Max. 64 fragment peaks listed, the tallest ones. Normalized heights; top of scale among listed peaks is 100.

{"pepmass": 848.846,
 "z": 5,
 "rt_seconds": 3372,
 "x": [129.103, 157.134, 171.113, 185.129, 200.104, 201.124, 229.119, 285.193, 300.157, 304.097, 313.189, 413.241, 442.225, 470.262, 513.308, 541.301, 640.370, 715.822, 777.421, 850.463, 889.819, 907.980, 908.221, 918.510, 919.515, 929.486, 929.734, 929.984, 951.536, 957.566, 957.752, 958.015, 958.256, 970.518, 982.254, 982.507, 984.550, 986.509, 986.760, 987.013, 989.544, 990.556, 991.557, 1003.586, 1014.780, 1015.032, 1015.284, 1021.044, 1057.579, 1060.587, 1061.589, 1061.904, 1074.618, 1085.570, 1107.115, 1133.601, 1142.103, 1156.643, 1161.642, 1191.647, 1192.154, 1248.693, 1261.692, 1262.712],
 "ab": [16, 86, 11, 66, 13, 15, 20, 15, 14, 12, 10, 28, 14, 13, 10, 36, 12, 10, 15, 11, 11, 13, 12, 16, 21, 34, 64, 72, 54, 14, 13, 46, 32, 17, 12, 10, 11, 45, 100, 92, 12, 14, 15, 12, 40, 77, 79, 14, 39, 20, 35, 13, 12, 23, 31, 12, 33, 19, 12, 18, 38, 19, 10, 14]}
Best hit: ALIDISDDSKSADELTALVLETGKYAVDTMALLDKANTTK, 90%
PTMs: none
Theoretical neutral mass: 4239.1720 Da
Cleavages seen: 11 of 39
From protein: Hydroxylamine reductase (hcp, Q6LZA9)
Residues whose order the peaks leave open: A1-L2, I3-D4, I5-L15, T16-L18, G23-M30, D34-K40
Ions assigned:
a(2) 157.134
b(18) 2+ 929.984
b(2) 185.129
y(10)-NH3 1057.579
y(22) 2+ isotope 1192.154
y(21) 2+ 1142.103
b(4) 413.241
y(20) 2+ 1085.570
y(22) 2+ 1191.647
y(18) 2+ 970.518
y(1)-H2O 129.103
y(7) 777.421
y(19) 2+ 1021.044
y(21)-NH3 2+ 1133.601
y(10) 1074.618
y(9) 1003.586
y(25) 3+ 889.819

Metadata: Species listed for the study: Nitratidesulfovibrio vulgaris str. Hildenborough and Methanococcus maripaludis S2. Conditions of this sample: treatment: monoculture; material: whole cells; medium: CCMA medium, anaerobic, 37 °C; time: stationary phase. Enzymatic digestion was performed using trypsin. For these measurements the instrument was Orbitrap Exploris 480 and fragmentation was done by HCD.